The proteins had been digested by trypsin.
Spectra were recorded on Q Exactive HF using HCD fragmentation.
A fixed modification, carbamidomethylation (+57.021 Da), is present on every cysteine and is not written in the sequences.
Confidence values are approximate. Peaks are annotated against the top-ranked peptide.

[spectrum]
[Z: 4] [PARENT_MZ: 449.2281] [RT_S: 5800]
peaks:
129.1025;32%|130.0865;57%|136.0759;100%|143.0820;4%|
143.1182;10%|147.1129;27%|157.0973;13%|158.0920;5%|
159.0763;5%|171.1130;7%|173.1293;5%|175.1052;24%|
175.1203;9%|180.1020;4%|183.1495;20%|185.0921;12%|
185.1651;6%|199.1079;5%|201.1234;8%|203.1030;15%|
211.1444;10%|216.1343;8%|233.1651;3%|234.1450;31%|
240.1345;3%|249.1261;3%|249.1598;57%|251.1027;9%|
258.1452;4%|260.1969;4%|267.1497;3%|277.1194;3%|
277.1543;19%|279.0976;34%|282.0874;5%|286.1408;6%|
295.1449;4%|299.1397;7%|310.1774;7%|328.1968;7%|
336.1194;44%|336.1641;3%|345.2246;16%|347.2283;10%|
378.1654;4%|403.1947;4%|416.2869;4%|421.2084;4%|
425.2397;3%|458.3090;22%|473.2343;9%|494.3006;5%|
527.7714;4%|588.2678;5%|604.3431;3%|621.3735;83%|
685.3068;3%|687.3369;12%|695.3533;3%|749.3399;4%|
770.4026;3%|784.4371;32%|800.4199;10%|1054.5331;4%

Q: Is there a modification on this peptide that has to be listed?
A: No modification to report.

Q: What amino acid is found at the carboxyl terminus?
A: The residue is lysine (K).

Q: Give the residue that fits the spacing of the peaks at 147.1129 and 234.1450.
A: Difference 87.0321, in line with serine (S) (residue mass 87.0320).

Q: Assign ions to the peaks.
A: y1 +K 147.11, y2 +S 234.15, y3 +L 347.23, y4 +F 494.30, y6 +EF 770.40, y8 +HF 1054.53, y8++ 527.77, y11++ +PTH 695.35, b2 +TT 203.10, y1-H2O 129.10, y1-NH3 130.09, y2-H2O 216.13, b2-H2O 185.09, b3-H2O 286.14, a2 175.11, internal PTH 336.16, internal PTHHFE 749.34

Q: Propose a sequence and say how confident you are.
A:
  TTTTPTHHFEFFLSK - 99%

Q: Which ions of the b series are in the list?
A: b2.

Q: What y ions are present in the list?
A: y1, y2, y3, y4, y6, y8 and y11.

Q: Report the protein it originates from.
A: FLYWCH transcription factor 1 (flh-1, Q9XWR1, Caenorhabditis elegans), residues 409 to 423.